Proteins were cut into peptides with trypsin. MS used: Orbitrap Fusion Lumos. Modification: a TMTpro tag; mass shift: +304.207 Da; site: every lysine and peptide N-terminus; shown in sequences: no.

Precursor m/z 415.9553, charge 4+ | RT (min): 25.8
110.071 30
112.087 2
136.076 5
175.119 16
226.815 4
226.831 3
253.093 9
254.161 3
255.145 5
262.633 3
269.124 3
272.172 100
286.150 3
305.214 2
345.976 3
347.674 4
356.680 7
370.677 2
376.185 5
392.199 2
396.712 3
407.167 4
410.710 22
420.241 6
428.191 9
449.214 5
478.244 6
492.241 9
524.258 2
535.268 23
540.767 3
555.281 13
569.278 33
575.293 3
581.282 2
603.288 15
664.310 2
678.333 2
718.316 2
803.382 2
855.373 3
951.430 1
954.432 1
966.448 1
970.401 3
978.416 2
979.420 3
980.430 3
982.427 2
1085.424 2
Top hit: DDERYPGHDPR 99%
Theoretical neutral mass: 1659.7926 Da
Share of listed intensity explained: 75%
Bond coverage: 9 of 10
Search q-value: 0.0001
Observed mass: 1659.792 Da
Order not shown by the fragments: H8-D9
Identified fragments: 175.119 (y_1); 272.172 (y_2); 524.258 (y_4); 262.633 (y_4²⁺); 581.282 (y_5); 678.333 (y_6); 376.185 (y_9³⁺); 420.241 (b_1); 535.268 (b_2); 664.310 (b_3); 410.710 (b_4²⁺); 492.241 (b_5²⁺); 540.767 (b_6²⁺); 569.278 (b_7²⁺); 254.161 (y_2-H2O); 255.145 (y_2-NH3); 803.382 (b_4-NH3); 966.448 (b_5-NH3); 253.093 (internal HD); 286.150 (internal ER); 407.167 (internal PGHD); 449.214 (internal ERY); 110.071 (imm H); 112.087 (imm R-NH3); 136.076 (imm Y); 305.214 (whole tag)